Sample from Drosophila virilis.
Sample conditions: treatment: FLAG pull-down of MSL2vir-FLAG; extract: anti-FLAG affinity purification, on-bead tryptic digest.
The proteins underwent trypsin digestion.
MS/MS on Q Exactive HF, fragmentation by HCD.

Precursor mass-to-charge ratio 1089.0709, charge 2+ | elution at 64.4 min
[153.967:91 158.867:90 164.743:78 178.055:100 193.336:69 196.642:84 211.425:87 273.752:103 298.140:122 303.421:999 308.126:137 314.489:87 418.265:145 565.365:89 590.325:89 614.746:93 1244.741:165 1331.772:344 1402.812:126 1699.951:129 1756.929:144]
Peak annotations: 1244.741 y12+; 1331.772 y13+; 1402.812 y14+; 1699.951 y17+; 308.126 b3+
Possible sequences:
1. SGYLGPEAASSNQLLTAVTVAK (confidence 90%)
Mods: none; Molecular formula: C95H157N25O33; Precursor error: -4.7 ppm; Share of listed intensity explained: 27%; Bonds covered: 5 of 21; Protein match: Ribosome biogenesis regulatory protein (Dvir\GJ12069, B4LH49); Protein's organism: Drosophila virilis; Measured neutral mass: 2176.127 Da; Residues whose order the peaks leave open: S1-Y3, L4-G5, P6-A8, S11-K22